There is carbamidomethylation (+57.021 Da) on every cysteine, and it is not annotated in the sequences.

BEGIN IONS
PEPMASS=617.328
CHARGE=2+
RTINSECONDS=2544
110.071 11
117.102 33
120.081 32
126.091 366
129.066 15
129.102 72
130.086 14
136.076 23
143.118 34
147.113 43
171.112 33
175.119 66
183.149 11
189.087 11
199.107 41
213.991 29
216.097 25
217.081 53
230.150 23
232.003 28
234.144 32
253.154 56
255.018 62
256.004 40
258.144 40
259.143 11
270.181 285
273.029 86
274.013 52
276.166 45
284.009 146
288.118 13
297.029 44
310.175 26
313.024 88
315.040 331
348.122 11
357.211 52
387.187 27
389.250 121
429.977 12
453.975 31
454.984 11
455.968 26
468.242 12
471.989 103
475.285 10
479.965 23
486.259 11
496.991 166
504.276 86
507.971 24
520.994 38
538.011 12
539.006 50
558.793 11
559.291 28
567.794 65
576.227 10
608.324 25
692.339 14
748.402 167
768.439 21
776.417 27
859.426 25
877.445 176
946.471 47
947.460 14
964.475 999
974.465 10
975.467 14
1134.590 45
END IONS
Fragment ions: 175.119 = y1 +R; 276.166 = y2 +T; 389.250 = y3 +I; 504.276 = y4 +D; 748.402 = y6 +MI; 877.445 = y7 +E; 964.475 = y8 +S; 270.181 = b2 +(ac)-VK; 357.211 = b3 +S; 486.259 = b4 +E; 259.143 = y2-NH3; 859.426 = y7-H2O; 946.471 = y8-H2O; 253.154 = b2-NH3; 468.242 = b4-H2O; 608.324 = p-H2O++; 189.087 = int(SE-CO); 217.081 = int(SE); 348.122 = int(SEM)
Leading candidate: (ac)-VKSEMIDITR
Posterior probability: 80%
Could also be: VK(ac)SEMIDITR (20%)
Localization is not certain.
From protein: Chondroitin sulfate N-acetylgalactosaminyltransferase 2 (CSGALNACT2, Q8N6G5); Location: 260-269; Organism: Homo sapiens; Precursor neutral mass: 1232.641 Da

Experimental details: The biological source of the sample is Homo sapiens. Protease for the digest: trypsin. Fragmented using HCD.